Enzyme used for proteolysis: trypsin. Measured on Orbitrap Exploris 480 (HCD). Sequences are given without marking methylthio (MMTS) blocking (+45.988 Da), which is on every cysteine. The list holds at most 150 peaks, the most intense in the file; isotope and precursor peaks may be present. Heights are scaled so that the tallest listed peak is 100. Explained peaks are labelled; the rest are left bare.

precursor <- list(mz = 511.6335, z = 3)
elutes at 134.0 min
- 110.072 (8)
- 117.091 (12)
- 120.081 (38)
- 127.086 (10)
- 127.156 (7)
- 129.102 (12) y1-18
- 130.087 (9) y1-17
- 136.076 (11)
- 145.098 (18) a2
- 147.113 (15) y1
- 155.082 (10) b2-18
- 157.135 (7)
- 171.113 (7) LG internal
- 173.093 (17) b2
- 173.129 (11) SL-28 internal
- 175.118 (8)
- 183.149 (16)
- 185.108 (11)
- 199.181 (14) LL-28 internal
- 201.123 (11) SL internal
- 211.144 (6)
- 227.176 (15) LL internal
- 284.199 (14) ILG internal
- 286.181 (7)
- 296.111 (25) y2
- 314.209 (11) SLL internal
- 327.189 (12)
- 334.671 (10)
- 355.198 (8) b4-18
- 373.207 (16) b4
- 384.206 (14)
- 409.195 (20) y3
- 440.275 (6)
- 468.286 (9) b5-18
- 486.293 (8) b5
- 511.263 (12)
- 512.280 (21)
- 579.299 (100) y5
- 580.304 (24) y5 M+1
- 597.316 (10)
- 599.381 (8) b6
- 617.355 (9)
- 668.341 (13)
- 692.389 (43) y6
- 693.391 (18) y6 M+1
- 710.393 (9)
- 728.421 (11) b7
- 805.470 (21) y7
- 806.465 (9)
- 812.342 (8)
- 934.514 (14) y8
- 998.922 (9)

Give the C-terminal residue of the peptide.
K, that is, lysine.

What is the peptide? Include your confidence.
ATSLLLEILGLLCK - 99%